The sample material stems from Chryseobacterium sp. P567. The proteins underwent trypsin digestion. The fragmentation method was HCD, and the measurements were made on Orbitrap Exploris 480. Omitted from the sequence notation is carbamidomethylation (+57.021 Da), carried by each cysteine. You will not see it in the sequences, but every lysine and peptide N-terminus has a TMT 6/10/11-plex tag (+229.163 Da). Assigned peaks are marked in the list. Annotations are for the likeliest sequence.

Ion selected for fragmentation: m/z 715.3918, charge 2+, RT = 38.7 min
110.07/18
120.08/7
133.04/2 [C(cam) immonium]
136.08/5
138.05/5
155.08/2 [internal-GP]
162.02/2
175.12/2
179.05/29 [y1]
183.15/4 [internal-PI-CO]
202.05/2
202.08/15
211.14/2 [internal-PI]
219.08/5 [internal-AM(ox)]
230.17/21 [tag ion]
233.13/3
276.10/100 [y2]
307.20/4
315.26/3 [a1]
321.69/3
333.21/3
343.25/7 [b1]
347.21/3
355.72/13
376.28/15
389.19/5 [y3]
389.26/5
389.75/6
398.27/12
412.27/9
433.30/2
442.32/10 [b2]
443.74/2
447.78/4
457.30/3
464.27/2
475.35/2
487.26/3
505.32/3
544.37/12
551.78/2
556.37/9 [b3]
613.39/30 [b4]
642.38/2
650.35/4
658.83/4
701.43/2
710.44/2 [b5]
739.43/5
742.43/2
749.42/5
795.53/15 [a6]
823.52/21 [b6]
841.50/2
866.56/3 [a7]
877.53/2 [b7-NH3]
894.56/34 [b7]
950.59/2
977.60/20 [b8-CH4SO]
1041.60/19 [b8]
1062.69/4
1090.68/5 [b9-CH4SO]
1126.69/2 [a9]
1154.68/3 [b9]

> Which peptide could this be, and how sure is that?
LVNGPIAM(ox)LPC
P(correct): 99%
Close rivals: none close

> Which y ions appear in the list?
y1, y2 and y3.

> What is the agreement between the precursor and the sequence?
The mass error is +1.3 ppm, as the calculated m/z is 715.3909.

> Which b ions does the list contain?
b1, b2, b3, b4, b5, b6, b7, b8 and b9.